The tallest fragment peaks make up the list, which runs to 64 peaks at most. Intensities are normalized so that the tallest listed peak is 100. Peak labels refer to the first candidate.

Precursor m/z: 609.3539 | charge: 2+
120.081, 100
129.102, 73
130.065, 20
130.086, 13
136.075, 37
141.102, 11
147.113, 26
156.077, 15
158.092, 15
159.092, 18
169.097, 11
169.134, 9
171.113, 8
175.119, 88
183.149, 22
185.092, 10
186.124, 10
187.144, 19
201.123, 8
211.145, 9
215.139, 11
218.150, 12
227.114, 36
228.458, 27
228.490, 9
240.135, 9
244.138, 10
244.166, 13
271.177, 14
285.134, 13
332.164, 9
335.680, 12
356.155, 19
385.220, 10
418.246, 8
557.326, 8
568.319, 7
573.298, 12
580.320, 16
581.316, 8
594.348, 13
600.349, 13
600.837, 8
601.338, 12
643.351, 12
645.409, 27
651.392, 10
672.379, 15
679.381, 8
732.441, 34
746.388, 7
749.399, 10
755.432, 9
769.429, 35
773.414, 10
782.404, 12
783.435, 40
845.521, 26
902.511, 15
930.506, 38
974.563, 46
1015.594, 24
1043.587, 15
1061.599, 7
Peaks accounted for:
- y1, 175.119
- y5, 645.409
- y6, 732.441
- y7, 845.521
- y8, 974.563
- b2, 244.138
- b5, 573.298
- b6^2, 335.680
- b7, 783.435
- b8, 930.506
- b9, 1043.587
- y1-NH3, 158.092
- y2-NH3, 271.177
- y3-NH3, 418.246
- y9-NH3^2, 557.326
- b2-NH3, 227.114
- b3-NH3, 356.155
- a8, 902.511
- a9, 1015.594
- parent-H2O^2, 600.349
- parent-NH3^2, 600.837
- internal-PL-CO, 183.149
- internal-SP, 185.092
- internal-LS, 201.123
- internal-PL, 211.145
- imm. F, 120.081
Interpretation: SRELSPLFLR (confidence 99%)
Error: +0.4 ppm | Explained intensity: 53% | Source protein: Small subunit processome component 20 homolog (UTP20, O75691) | Protein positions: 839-848 | Species: Homo sapiens | Measured neutral mass: 1216.693 Da | Order not shown by the fragments: S1-R2

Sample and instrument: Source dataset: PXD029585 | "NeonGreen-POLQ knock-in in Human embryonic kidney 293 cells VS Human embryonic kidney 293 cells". Sample: Homo sapiens. The sample was digested using trypsin. Setup: Orbitrap Exploris 480, HCD.